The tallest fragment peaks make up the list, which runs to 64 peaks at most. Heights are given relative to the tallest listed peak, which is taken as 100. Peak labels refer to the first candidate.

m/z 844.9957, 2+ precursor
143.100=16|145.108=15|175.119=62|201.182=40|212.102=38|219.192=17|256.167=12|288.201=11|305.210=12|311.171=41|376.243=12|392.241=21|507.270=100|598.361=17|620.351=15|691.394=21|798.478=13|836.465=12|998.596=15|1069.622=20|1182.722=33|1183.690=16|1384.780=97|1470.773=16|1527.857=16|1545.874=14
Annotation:
ion	m/z
y1	175.12
int. PN	212.10
y2	288.20
tag ion	305.21
int. PNV	311.17
b1	392.24
b2	507.27
y5	598.36
b3	620.35
b4	691.39
y7	798.48
precursor-NH3²⁺	836.47
y9	998.60
y10	1069.62
y11	1182.72
b11-NH3	1384.78
ID: (+304.21)-SDLASISLPNVIR
Probability correct: 0.99
PTMs: an iTRAQ 8-plex tag on the N-terminus | Bond coverage: 8 of 12 | Source protein: Signal transducer and activator of transcription (A0A1B1CUQ7) | Location: 636-648 | Protein's organism: Ctenopharyngodon idella

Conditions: Digestion protease: trypsin. Instrument of acquisition: Q Exactive.